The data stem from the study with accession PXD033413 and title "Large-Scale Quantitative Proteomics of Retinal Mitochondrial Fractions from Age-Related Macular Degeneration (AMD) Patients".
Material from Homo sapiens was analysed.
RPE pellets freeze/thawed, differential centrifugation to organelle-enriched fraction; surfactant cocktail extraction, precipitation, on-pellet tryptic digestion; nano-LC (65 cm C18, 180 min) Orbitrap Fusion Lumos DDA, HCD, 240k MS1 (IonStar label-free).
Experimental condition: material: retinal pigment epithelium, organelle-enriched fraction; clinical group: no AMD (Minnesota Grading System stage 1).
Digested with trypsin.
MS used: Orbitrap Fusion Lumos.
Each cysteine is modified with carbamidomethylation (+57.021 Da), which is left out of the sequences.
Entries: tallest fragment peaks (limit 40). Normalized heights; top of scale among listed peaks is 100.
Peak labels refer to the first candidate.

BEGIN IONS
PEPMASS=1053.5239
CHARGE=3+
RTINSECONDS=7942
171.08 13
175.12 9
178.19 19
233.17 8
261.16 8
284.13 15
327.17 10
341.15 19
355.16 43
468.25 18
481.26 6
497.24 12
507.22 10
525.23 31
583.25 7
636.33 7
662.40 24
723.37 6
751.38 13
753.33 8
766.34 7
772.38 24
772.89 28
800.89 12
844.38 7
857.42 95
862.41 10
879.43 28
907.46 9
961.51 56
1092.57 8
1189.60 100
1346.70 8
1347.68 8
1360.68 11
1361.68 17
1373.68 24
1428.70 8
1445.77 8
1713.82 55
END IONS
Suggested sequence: unknown